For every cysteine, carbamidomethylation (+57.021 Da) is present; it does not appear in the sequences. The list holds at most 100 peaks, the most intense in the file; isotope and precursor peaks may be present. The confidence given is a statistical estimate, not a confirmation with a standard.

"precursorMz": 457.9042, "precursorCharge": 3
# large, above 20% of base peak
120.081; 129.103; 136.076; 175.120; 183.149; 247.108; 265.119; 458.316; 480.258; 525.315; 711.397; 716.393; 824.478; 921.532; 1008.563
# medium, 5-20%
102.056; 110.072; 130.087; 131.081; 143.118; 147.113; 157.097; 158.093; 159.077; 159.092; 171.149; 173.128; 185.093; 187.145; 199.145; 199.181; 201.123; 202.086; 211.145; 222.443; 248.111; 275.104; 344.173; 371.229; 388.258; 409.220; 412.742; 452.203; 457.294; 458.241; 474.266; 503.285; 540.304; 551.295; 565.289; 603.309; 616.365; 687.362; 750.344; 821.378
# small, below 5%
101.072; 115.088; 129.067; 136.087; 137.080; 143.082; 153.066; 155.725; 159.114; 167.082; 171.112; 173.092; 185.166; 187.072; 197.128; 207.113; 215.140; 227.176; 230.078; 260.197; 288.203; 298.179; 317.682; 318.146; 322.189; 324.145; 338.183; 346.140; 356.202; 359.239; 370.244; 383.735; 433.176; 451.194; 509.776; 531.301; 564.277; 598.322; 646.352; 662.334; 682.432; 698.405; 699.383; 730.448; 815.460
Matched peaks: y1 +K at 147.11; y2 +L at 260.20; y3 +Q at 388.26; y4 +H at 525.32; y5 +W at 711.40; y5++ at 356.20; y6 +L at 824.48; y6++ at 412.74; y7 +P at 921.53; y8 +S at 1008.56; y9++ +A at 540.30; y1-H2O at 129.10; y1-NH3 at 130.09; y3-H2O at 370.24; y3-NH3 at 371.23; y9-H2O++ at 531.30; b2-H2O at 275.10; b3-H2O at 346.14; b4-H2O at 433.18; a1 at 102.06; a2 at 265.12; int(AS-CO) at 131.08; int(SP-CO) at 157.10; int(AS) at 159.08; int(SP-H2O) at 167.08; int(PL-CO) at 183.15; int(SP) at 185.09; int(PL) at 211.15; int(SPL) at 298.18; int(WH) at 324.15; int(WHQ) at 452.20; int(LWHQ) at 565.29; immonium Q at 101.07; immonium H at 110.07; immonium Y at 136.08; immonium W at 159.09; immonium Y iso1 at 137.08
Candidate: EYASPLWHQLK - 90%
Formula: C65H94N16O17
Calculated monoisotopic mass: 1370.6983 Da
Error: -5.5 ppm
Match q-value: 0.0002

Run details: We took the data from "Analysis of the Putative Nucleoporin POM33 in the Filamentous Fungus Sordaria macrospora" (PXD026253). Species sampled: Sordaria macrospora. For digestion, trypsin was used. For these measurements the instrument was Q Exactive HF. Fragments with a clear isotope pattern were recalculated as singly charged ions.